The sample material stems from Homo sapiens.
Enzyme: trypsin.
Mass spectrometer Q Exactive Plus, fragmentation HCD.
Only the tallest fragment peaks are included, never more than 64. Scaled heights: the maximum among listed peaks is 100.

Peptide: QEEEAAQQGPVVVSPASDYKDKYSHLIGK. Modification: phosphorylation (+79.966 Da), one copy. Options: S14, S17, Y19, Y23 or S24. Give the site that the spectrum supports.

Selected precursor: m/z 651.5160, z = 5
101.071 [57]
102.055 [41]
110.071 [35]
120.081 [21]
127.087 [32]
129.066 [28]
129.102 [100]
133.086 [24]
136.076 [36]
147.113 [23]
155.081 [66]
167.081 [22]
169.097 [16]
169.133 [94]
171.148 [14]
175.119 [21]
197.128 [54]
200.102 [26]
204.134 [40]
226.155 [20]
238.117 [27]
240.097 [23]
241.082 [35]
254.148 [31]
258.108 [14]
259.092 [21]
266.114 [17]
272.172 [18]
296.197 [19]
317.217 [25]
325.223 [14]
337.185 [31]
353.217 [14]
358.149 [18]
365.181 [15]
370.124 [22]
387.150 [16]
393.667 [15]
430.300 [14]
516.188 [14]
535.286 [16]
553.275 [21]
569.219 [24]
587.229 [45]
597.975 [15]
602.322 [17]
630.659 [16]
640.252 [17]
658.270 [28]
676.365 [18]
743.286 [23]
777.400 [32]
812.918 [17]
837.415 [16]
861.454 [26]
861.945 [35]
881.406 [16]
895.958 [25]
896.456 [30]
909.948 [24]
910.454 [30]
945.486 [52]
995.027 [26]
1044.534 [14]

For y13++ at 777.400, y14++ at 812.918 and y15++ at 861.454, S14 gives a match and placement on S17 gives none. The assignment to S14 agrees with y11++ at 676.365, y13++ at 777.400 and y15++ at 861.454, while the assignment to Y19 does not. A fit to y11++ at 676.365, y13++ at 777.400 and y15++ at 861.454 is obtained with S14 and not with Y23. The modification resides on S14; written in full, QEEEAAQQGPVVVS(ph)PASDYKDKYSHLIGK.

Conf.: 99%
Ions assigned: a1 101.071; imm E 102.055; imm H 110.071; y1-H2O 129.102; imm Y 136.076; y1 147.113; y2 204.134; b2-H2O 240.097; b2-NH3 241.082; internal-GPV 254.148; b2 258.108; internal-PVV 296.197; y3 317.217; internal-GPVV 353.217; b3-NH3 370.124; b3 387.150; y4 430.300; b4 516.188; internal-YKDK 535.286; b5-H2O 569.219; b5 587.229; b6-H2O 640.252; b6 658.270; y11++ 676.365; y13++ 777.400; y14++ 812.918; y15++ 861.454; y16-H3PO4++ 895.958; y16-H3PO4++ iso1 896.456; y17-H3PO4++ 945.486; y18-H3PO4++ 995.027